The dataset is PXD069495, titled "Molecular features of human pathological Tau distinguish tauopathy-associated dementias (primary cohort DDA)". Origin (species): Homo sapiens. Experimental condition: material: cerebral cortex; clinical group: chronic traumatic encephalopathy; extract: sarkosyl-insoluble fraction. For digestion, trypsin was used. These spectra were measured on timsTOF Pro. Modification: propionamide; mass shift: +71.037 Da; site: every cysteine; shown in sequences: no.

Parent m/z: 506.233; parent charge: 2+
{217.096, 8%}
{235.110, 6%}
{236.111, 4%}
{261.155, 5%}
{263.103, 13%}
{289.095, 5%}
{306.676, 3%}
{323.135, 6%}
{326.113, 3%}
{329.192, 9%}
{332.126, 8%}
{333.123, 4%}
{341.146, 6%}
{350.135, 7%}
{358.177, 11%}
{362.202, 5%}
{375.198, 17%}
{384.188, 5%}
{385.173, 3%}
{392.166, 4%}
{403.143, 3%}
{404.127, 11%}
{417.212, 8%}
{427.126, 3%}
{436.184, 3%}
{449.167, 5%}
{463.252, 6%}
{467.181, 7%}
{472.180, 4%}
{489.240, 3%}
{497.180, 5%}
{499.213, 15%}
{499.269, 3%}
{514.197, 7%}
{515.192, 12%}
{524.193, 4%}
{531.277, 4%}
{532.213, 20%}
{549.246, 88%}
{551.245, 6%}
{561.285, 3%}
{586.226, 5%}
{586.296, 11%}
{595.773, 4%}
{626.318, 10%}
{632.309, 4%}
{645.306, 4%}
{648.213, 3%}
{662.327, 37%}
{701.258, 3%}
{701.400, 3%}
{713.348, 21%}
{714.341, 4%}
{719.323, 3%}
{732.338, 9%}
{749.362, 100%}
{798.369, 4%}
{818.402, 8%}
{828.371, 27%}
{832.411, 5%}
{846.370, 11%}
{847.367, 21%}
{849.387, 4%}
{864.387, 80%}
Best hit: FDSICNNK (0.99)
PTMs: only the fixed ones | Bonds covered: 6 of 7 | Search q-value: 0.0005 | Neutral mass: 1010.451 Da | Termini: one end was not made by the enzyme
Fragment matches:
a2: 235.110
y2: 261.155
b2: 263.103
int CN: 289.095
b3-H2O: 332.126
b3: 350.135
y3-NH3: 358.177
y3: 375.198
int CNN: 403.143
y4-NH3: 532.213
y4: 549.246
y5-NH3: 645.306
y5: 662.327
y6-NH3: 732.338
y6: 749.362
y7-H2O: 846.370
y7-NH3: 847.367
y7: 864.387